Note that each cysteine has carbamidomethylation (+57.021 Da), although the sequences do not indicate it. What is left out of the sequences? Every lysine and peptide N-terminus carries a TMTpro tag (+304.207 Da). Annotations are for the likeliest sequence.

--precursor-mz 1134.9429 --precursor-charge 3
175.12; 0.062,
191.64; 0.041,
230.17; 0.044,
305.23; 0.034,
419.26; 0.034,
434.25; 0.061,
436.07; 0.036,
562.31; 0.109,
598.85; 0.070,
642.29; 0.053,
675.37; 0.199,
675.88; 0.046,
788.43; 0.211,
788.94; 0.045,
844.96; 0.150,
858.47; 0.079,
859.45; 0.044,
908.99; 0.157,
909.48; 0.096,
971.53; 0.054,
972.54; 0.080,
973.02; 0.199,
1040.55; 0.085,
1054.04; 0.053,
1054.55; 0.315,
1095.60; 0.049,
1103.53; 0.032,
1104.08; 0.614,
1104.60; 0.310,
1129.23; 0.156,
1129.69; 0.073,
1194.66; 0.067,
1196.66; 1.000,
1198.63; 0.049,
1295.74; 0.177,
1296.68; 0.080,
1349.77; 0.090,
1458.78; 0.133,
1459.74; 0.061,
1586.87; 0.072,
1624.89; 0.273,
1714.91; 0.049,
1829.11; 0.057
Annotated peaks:
y1	175.12
y7	858.47
y10	1196.66
y10²⁺	598.85
y11	1295.74
y12	1458.78
y13	1586.87
y14	1714.91
b1	434.25
b2	562.31
b4	788.43
b6	1349.77
b6²⁺	675.37
b9²⁺	844.96
b10²⁺	908.99
b11²⁺	973.02
b12²⁺	1054.55
b13²⁺	1104.08
b13-NH3²⁺	1095.60
Match: EQPEKEPELQQYVPQLQNNTILR
Probability: 99%
Mods: only the fixed ones
Calculated monoisotopic mass: 3401.8440 Da
Error: -10.9 ppm
Matched intensity: 67%
Bonds covered: 11 of 22
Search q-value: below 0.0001
Neutral mass: 3401.807 Da
Residues the ladder does not order: P3-E4, K5-E6, P7-L9, P14-L16, Q17-L22

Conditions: Species in the dataset: Homo sapiens and Bos taurus. The protease here was trypsin. MS2 spectra: HCD, acquired on Orbitrap Ascend.